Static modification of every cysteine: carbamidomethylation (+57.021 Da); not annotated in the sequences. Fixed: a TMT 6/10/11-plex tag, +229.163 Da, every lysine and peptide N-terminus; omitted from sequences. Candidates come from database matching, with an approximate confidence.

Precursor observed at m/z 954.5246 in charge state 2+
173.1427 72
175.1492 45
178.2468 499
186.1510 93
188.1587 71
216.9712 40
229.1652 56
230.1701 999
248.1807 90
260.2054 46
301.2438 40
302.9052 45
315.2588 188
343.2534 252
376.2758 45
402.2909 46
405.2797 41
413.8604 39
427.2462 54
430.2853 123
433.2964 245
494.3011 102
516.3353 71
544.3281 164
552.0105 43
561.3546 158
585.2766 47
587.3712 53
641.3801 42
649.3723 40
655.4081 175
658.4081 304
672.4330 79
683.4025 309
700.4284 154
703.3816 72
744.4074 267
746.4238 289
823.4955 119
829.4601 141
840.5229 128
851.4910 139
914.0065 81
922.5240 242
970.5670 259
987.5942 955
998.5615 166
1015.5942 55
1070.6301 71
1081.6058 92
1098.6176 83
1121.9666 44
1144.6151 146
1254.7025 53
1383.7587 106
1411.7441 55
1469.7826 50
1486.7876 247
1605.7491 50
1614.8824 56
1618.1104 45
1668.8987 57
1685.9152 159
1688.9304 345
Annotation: {"tag ion": 230.1701, "a1": 315.2588, "b1": 343.2534, "y1": 376.2758, "a2": 402.2909, "b2": 430.2853, "y2": 433.2964, "a3": 516.3353, "b3": 544.3281, "y4": 649.3723, "a4": 672.4330, "b4-NH3": 683.4025, "b4": 700.4284, "y5": 746.4238, "y6-CH4SO": 829.4601, "b6-NH3": 851.4910, "precursor-CH4SO^2+": 922.5240, "a7": 987.5942, "b7-NH3": 998.5615, "b7": 1015.5942, "b8-CH4SO": 1098.6176, "b8-H2O": 1144.6151, "b11-CH4SO": 1411.7441}
Proposed peptides:
* ISNRPAFM(ox)PSEGK, probability 50%
* LSNRPAFM(ox)PSEGK, probability 50%
These differ only by I and L, which have the same mass.

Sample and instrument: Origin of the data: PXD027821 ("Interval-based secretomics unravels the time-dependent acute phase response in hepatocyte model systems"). The sample comes from Homo sapiens. Proteins were cut into peptides with trypsin. Spectra from Q Exactive.